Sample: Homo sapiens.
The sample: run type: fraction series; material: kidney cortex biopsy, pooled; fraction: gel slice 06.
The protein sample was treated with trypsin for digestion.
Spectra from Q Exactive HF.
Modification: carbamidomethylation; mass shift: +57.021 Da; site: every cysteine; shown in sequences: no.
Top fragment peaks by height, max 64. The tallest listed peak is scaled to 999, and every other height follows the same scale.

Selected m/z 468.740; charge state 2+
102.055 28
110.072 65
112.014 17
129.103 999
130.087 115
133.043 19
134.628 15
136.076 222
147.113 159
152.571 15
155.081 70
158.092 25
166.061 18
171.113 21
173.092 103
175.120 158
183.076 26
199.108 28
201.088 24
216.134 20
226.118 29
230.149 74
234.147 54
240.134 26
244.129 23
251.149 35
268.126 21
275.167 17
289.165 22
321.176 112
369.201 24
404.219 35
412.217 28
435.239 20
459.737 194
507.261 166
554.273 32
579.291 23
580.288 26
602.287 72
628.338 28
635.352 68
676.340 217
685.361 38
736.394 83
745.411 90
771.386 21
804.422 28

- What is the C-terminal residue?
  Lysine, K.

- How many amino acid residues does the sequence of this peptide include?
  Number of residues: 8.

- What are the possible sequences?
  EATKWSSK (probable)

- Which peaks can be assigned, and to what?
  102.06,a1
129.10,y1-H2O
130.09,y1-NH3
147.11,y1
173.09,a2
183.08,b2-H2O
201.09,b2
216.13,y2-H2O
234.15,y2
321.18,y3
404.22,y7(2+)
412.22,b4-H2O
459.74,prec-H2O(2+)
507.26,y4
635.35,y5
736.39,y6